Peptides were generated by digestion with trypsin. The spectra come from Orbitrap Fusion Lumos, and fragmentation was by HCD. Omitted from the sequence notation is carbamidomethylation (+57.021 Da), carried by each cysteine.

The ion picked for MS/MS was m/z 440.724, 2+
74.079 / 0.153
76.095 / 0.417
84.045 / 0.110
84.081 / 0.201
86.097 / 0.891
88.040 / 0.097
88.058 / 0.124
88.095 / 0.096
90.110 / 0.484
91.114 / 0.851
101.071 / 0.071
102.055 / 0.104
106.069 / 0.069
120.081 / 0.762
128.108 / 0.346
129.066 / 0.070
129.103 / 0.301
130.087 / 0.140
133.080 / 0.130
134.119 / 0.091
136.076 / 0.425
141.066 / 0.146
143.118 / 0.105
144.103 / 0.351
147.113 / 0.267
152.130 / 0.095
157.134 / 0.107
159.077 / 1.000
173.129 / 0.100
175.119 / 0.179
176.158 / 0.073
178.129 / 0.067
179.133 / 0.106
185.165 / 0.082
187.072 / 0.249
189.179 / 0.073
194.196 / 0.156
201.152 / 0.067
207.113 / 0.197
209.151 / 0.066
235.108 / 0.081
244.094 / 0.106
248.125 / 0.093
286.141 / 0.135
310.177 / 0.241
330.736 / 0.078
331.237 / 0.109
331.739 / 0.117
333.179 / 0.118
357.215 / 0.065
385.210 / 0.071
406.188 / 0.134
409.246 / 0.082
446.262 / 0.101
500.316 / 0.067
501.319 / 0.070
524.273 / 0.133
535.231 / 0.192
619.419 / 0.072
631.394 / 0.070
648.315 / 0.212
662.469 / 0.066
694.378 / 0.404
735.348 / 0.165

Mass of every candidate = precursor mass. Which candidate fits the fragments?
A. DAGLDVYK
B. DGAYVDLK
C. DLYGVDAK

Select A (DAGLDVYK). Matched ions (b and y): 7 for A, 2 for B and 2 for C.

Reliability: firm
Assigned peaks: {"y1": 147.113, "y2": 310.177, "y3": 409.246, "y4": 524.273, "y6": 694.378, "b2": 187.072, "b3": 244.094, "y1-H2O": 129.103, "y1-NH3": 130.087, "a1": 88.040, "a2": 159.077, "internal GLD": 286.141, "internal GLDV": 385.210, "imm. K-NH3": 84.081, "imm. L/I": 86.097, "imm. Y": 136.076}